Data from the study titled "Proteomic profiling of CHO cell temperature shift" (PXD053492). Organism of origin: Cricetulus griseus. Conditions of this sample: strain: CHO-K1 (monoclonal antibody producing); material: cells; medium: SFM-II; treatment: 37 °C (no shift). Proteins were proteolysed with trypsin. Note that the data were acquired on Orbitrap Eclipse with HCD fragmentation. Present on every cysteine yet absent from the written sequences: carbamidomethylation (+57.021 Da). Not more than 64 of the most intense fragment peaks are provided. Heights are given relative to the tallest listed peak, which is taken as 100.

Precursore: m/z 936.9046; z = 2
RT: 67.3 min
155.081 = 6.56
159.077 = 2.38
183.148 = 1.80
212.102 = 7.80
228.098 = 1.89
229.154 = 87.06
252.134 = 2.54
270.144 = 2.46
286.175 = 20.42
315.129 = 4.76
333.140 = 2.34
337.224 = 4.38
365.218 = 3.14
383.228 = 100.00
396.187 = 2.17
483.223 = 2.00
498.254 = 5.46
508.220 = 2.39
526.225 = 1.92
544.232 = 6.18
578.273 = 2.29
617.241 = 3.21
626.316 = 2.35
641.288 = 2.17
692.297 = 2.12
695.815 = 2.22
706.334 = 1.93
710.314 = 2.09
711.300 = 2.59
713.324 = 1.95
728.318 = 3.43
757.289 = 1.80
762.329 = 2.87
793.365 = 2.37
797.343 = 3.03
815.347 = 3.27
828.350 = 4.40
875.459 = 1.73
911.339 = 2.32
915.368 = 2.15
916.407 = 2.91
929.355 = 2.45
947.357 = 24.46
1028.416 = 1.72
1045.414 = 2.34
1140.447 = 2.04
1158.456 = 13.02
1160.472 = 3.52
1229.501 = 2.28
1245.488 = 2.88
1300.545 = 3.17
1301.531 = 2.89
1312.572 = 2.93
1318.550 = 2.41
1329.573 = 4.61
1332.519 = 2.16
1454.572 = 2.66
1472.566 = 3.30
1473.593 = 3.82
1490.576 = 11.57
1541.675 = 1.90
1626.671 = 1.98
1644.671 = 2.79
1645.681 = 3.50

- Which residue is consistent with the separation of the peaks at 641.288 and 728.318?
  The observed gap, 87.030, agrees with the residue mass of serine (S), 87.032.

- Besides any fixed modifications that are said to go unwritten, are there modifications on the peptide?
  No reportable modification.

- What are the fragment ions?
  y2 (229.15) | y3 (286.18) | y4 (383.23) | y5 (498.25) | y7 (626.32) | y14 (1329.57) | b2 (159.08) | b4 (333.14) | b6 (544.23) | b7 (641.29) | b8 (728.32) | b9 (815.35) | b10 (916.41) | b12 (1160.47) | b14 (1318.55) | b16 (1490.58) | b18 (1644.67) | y4-H2O (365.22) | b3-H2O (228.10) | b4-H2O (315.13) | b6-H2O (526.23) | b8-H2O (710.31) | b8-NH3 (711.30) | b9-H2O (797.34) | b11-NH3 (1028.42) | b13-H2O (1229.50) | b14-H2O (1300.55) | b14-NH3 (1301.53) | b16-H2O (1472.57) | b18-H2O (1626.67) | internal-PG (155.08) | internal-PN (212.10) | internal-PGP (252.13) | internal-SPNP (396.19) | internal-PSSTED (617.24) | b18 13C (1645.68)

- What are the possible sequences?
  SASSPNPSSTEDSAGDPGPL (confidence 99%)